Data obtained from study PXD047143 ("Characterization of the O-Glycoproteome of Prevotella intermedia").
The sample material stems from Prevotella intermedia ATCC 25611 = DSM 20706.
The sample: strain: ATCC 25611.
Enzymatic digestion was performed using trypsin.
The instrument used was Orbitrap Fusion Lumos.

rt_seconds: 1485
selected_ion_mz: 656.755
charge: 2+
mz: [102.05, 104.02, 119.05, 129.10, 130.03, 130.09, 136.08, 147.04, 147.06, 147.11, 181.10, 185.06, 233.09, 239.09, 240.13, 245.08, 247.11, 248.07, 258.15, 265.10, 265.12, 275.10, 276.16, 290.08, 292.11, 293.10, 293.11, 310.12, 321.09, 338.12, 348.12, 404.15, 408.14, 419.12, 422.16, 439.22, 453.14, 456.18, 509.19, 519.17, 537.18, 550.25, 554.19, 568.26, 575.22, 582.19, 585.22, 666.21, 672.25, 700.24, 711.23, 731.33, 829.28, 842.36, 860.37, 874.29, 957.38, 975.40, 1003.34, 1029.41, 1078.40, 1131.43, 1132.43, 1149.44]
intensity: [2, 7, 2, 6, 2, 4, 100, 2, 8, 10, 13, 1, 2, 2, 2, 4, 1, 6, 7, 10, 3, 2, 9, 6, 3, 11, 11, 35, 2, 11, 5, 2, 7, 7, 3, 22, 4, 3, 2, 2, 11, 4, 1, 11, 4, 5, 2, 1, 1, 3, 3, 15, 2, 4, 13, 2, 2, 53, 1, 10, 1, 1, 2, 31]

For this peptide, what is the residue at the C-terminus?
Residue: lysine (K).

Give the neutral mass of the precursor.
1311.495 Da = 2 × (m/z − 1.00728).

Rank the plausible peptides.
YC(+71.04)DEYEYEK
Estimated confidence: 0.90
Alternative assignments: none

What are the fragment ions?
immonium E 102.05
y1-H2O 129.10
y1-NH3 130.09
immonium Y 136.08
y1 147.11
internal DE 245.08
y2-H2O 258.15
internal EY-CO 265.12
internal EY-H2O 275.10
y2 276.16
internal C(+71.04)D 290.08
internal EY 293.11
a2 310.12
b2 338.12
internal EYE-H2O 404.15
internal DEY 408.14
internal C(+71.04)DE 419.12
internal EYE 422.16
y3 439.22
b3 453.14
internal YEY 456.18
internal DEYE 537.18
y4-H2O 550.25
a4 554.19
y4 568.26
y8²⁺ 575.22
b4 582.19
internal EYEY 585.22
y5 731.33
y6-H2O 842.36
y6 860.37
b6 874.29
y7-H2O 957.38
y7 975.40
y8-H2O 1131.43
y8-NH3 1132.43
y8 1149.44

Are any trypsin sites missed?
None present.

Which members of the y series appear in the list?
y1, y2, y3, y4, y5, y6, y7 and y8.